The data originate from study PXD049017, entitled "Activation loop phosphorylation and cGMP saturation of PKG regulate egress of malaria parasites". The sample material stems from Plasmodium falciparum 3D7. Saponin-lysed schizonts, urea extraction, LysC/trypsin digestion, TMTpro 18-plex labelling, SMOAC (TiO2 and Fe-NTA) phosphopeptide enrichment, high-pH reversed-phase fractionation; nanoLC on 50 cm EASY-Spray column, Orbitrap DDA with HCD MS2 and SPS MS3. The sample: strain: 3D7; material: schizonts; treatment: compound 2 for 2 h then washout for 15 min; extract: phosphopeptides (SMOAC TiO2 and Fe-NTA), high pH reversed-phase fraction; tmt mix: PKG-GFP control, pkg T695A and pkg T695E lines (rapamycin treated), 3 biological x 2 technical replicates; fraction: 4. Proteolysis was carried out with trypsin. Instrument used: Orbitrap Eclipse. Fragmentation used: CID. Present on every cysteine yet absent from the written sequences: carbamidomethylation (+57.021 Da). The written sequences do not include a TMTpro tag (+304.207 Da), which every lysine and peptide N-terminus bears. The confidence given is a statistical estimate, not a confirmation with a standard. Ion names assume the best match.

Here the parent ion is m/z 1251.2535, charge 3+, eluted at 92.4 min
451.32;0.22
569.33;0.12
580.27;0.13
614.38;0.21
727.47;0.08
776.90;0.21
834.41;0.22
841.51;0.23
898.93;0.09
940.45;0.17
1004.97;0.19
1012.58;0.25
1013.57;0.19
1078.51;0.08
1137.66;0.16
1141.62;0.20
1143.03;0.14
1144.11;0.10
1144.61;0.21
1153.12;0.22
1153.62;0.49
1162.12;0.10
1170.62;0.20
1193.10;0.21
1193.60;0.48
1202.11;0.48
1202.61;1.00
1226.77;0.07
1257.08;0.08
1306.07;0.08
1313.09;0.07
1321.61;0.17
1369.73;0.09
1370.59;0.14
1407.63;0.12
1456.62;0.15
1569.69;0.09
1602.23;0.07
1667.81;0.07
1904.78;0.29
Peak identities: 451.32 = y1 | 614.38 = y2 | 727.47 = y3 | 841.51 = y4 | 1012.58 = y6 | 1141.62 = y7 | 1369.73 = y9 | 1137.66 = b5 | 569.33 = b5(2+) | 776.90 = b9(2+) | 1667.81 = b10 | 834.41 = b10(2+) | 898.93 = b11(2+) | 1306.07 = b17(2+) | 1370.59 = b18(2+) | 1569.69 = b22(2+) | 940.45 = b12-98(2+) | 1004.97 = b13-98(2+) | 1078.51 = b14-98(2+) | 1143.03 = b15-98(2+) | 1257.08 = b17-98(2+) | 1321.61 = b18-98(2+) | 1602.23 = b23-98(2+)
Shortlist:
- KGNNDNGEDDET[Phospho]EFEEVEGNNIYK - high, 99%
Mods: phosphorylation on T12
Elemental formula: C137[13C]21H243N34[15N]6O62P
Share of listed intensity explained: 43%
Cleavages seen: 11 of 23
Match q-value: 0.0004
Organism: Plasmodium falciparum